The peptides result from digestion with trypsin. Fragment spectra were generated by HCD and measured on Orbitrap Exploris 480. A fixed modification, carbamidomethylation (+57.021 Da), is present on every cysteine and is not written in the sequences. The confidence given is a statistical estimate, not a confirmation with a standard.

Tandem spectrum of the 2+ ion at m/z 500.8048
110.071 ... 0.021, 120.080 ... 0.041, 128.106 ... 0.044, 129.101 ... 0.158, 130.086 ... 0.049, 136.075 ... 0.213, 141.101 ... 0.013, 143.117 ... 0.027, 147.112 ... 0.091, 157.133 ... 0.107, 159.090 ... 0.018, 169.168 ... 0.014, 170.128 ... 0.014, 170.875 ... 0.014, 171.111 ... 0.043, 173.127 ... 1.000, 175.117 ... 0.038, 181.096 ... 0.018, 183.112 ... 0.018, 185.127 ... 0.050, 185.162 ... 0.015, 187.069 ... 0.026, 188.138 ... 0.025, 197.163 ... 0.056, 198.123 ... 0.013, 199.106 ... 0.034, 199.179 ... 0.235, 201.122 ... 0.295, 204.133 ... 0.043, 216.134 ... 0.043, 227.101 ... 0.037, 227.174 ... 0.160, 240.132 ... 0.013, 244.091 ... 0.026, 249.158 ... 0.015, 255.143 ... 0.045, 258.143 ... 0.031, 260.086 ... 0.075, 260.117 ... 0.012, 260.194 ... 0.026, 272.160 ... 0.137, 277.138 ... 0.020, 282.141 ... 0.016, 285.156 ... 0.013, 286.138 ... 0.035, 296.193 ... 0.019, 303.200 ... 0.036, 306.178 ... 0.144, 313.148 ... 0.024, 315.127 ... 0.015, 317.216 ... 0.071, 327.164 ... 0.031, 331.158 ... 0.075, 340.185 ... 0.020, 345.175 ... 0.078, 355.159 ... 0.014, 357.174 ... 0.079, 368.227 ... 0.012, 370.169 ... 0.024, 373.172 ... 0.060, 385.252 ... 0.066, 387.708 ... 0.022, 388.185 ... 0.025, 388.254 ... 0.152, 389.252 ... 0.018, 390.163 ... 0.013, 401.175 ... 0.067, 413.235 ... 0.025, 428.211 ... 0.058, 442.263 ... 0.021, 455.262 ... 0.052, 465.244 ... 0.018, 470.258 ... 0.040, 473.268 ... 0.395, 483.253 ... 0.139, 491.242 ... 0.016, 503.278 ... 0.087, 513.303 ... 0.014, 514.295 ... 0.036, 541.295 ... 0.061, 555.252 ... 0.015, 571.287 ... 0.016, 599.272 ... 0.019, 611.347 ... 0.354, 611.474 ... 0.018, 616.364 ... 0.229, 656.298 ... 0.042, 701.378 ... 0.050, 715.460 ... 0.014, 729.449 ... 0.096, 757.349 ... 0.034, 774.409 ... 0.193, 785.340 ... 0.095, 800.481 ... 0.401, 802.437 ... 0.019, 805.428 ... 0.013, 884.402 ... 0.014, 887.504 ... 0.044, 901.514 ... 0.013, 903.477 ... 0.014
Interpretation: SIAIIDAGIK (99%)
Modifications: none | Calculated monoisotopic mass: 999.5964 Da | Explained intensity: 41% | Neutral mass: 999.595 Da
Peak labels: y(1)+ = 147.112, y(2)+ = 260.194, y(3)+ = 317.216, y(4)+ = 388.254, y(5)+ = 503.278, y(6)+ = 616.364, y(7)+ = 729.449, y(8)+ = 800.481, b(2)+ = 201.122, b(3)+ = 272.160, y(1)-H2O+ = 129.101, y(1)-NH3+ = 130.086, b(2)-H2O+ = 183.112, a(2)+ = 173.127, int DAG = 244.091, int IDAG = 357.174, int AIID = 413.235